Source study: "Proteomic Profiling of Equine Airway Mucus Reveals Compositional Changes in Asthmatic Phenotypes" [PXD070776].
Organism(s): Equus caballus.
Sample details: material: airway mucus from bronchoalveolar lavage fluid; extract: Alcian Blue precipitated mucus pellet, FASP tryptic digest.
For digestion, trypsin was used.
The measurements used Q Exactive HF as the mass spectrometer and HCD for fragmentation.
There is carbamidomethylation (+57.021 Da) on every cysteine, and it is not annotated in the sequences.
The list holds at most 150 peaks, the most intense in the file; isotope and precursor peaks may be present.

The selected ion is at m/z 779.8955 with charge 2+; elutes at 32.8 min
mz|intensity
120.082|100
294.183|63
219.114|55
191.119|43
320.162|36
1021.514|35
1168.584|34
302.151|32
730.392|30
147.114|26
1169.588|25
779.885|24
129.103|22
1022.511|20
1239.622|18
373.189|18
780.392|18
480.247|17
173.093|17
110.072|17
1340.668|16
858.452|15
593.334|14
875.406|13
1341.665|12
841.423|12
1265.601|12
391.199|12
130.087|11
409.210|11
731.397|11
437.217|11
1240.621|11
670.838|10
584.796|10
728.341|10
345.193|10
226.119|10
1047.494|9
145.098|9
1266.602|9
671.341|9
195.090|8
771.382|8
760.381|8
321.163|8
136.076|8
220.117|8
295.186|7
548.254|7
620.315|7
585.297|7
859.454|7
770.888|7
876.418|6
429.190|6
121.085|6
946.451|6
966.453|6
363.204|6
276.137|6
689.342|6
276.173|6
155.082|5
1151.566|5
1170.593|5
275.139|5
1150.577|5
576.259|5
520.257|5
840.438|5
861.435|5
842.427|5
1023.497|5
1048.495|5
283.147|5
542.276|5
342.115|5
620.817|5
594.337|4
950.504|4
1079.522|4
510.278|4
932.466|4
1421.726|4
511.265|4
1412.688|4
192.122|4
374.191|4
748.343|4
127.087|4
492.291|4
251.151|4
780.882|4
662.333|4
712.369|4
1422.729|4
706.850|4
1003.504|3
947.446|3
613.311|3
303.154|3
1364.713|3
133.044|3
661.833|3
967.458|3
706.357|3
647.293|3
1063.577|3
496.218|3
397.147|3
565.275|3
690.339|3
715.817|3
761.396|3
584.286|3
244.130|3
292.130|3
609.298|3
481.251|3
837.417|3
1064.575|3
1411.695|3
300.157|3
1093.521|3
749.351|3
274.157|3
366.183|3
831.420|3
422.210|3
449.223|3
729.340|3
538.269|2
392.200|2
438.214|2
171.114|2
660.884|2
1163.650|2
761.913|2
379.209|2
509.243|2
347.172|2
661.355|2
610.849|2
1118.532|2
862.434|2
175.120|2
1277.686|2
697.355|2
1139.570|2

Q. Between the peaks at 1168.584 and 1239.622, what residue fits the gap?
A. The difference is 71.038, which corresponds to alanine (A), residue mass 71.037.

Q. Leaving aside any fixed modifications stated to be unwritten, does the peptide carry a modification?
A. No, none.

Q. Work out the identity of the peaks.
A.
ion	m/z
y1 +K	147.114
y2 +F	294.183
y3 +D	409.210
y4 +A	480.247
y5 +L	593.334
y6 +H	730.392
y7 +Q	858.452
y8 +Y	1021.514
y8²⁺	511.265
y9 +F	1168.584
y9²⁺	584.796
y10 +A	1239.622
y10²⁺	620.315
y11 +T	1340.668
y11²⁺	670.838
y12 +A	1411.695
y12²⁺	706.357
b2 +FA	219.114
b3 +T	320.162
b4 +A	391.199
b5 +F	538.269
b8 +YQH	966.453
b10 +LA	1150.577
b11 +D	1265.601
y1-H2O	129.103
y1-NH3	130.087
y2-H2O	276.173
y7-H2O	840.438
y7-NH3	841.423
y8-H2O	1003.504
y9-NH3	1151.566
y11-H2O²⁺	661.833
y12-H2O²⁺	697.355
b3-H2O	302.151
b4-H2O	373.189
b5-H2O	520.257
a2	191.119
a4	363.204
precursor-H2O²⁺	770.888
precursor-NH3²⁺	771.382
int AT-CO	145.098
int AT-H2O	155.082
int AT	173.093
int ATA-H2O	226.119
int ATA	244.130
int HL	251.151
int YQ	292.130
int LAD	300.157
int QHL	379.209
int YQH	429.190
int HLAD	437.217
int YQHL	542.276
int FYQH	576.259
imm(H)	110.072
imm(F)	120.082
imm(Y)	136.076
imm(F) 13C	121.085
a2 13C	192.122
b2 13C	220.117
y2 13C	295.186
b3-H2O 13C	303.154
b3 13C	321.163
b4-H2O 13C	374.191
b4 13C	392.200
y4 13C	481.251
y9²⁺ 13C	585.297
y5 13C	594.337
y10²⁺ 13C	620.817
y11-H2O²⁺ 13C	662.333
y11²⁺ 13C	671.341
y6 13C	731.397
y7-NH3 13C	842.427
y7 13C	859.454
b8 13C	967.458
y8 13C	1022.511
y9 13C	1169.588
y9 13C2	1170.593
y10 13C	1240.621
b11 13C	1266.602
y11 13C	1341.665
y12 13C	1412.688

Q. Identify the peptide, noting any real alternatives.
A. FATAFYQHLADFK
Estimated probability: 99%
Apparently also in the isolation window: HGSDVIIETDFGLR (2+), giving y1 175.120, b2 195.090, b4 397.147, y4 492.291, b5 496.218, b6 609.298, y7 837.417, y8 950.504, y9 1063.577, y11 1277.686, y12 1364.713, y13 1421.726